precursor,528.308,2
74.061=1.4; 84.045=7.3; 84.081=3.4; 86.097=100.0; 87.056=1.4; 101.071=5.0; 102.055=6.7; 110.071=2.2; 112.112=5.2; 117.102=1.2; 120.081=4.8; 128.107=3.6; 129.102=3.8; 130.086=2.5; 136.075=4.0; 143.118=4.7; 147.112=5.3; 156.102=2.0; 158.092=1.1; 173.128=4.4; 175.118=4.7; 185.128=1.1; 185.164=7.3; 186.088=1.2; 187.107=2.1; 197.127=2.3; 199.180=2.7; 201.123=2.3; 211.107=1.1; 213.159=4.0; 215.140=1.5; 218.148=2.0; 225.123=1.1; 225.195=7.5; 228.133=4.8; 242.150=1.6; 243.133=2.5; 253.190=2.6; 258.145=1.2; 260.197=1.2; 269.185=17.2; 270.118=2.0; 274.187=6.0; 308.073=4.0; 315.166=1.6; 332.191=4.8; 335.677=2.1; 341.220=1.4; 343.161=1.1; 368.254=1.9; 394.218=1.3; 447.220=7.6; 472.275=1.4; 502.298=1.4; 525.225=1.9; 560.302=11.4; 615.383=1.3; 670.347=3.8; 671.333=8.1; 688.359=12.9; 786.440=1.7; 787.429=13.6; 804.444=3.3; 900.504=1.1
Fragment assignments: 84.05 (imm. Q-NH3), 84.08 (imm. K-NH3), 86.10 (imm. L/I), 87.06 (imm. N), 101.07 (imm. Q), 128.11 (a1), 129.10 (y1-H2O), 130.09 (y1-NH3), 147.11 (y1), 156.10 (b1), 158.09 (internal NA-CO), 185.16 (internal IV-CO), 186.09 (internal NA), 201.12 (y2-NH3), 213.16 (internal IV), 218.15 (y2), 228.13 (internal VQ), 242.15 (internal QI), 269.19 (b2), 315.17 (y3-NH3), 332.19 (y3), 335.68 (y6-H2O(2+)), 341.22 (internal IVQ), 343.16 (internal IDN), 368.25 (b3), 394.22 (y7(2+)), 447.22 (y4), 560.30 (y5), 670.35 (y6-H2O), 671.33 (y6-NH3), 688.36 (y6), 787.43 (y7), 900.50 (y8)
Putative peptide: (ac)-LIVQIDNAK
Confidence: 85%
Alternative assignments: other [15%]
Modified residues: acetylation on the N-terminus | Molecular formula: C47H82N12O15 | Calculated mass: 1054.6023 Da | Bonds covered: 8 of 8 | Measured neutral mass: 1054.601 Da | Order taken from the database: none

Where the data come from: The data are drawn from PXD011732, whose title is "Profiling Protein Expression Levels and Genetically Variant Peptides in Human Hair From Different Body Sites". Material from Homo sapiens was analysed. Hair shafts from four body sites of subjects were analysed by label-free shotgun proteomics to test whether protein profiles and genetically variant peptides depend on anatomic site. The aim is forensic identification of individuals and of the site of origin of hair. Digestion enzyme: trypsin. For these measurements the instrument was Q Exactive and fragmentation was done by HCD.